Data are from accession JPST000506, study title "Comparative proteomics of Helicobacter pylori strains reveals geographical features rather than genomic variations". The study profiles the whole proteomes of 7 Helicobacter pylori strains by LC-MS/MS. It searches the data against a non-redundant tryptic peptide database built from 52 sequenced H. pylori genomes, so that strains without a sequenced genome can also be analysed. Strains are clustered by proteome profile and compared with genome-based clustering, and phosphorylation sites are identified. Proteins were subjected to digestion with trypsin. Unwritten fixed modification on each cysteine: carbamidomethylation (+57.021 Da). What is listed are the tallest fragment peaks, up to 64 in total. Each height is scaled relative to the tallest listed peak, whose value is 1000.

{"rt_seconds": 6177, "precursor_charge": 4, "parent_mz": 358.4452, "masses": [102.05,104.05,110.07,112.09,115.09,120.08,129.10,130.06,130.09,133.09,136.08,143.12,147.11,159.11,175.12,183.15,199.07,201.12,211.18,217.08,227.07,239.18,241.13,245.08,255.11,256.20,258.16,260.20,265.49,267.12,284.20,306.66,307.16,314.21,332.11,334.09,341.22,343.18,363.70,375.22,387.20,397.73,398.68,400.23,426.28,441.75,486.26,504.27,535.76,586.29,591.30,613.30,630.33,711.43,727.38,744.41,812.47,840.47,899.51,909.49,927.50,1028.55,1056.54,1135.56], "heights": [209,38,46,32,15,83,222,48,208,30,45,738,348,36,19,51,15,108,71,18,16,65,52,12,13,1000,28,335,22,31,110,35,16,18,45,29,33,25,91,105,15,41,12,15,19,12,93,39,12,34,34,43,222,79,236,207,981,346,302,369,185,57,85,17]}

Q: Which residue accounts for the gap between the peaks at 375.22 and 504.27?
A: They sit 129.05 apart, and that matches glutamate (E) (residue mass 129.04).

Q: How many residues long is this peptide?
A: Length: 12 residues.

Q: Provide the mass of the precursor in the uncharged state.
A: The m/z less the proton mass (1.00728), all multiplied by 4, is 1429.752 Da.

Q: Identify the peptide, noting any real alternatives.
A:
  TRESRPISEDIK - very strong

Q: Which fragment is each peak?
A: E immonium = 102.05, R-NH3 immonium = 112.09, y1-H2O = 129.10, y1-NH3 = 130.09, y1 = 147.11, b2-NH3 = 241.13, b2 = 258.16, y2 = 260.20, b5-H2O^2 = 306.66, b5-NH3^2 = 307.16, SED internal = 332.11, y3 = 375.22, b3 = 387.20, y4-H2O = 486.26, y4 = 504.27, b10^2 = 586.29, y5 = 591.30, b5-NH3 = 613.30, b5 = 630.33, b6 = 727.38, a7 = 812.47, b7 = 840.47, a8 = 899.51, b8-H2O = 909.49, b8 = 927.50, a9 = 1028.55, b9 = 1056.54

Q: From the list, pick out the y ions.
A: y1, y2, y3, y4 and y5.

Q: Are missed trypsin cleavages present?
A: 1; cleavage was missed after R2.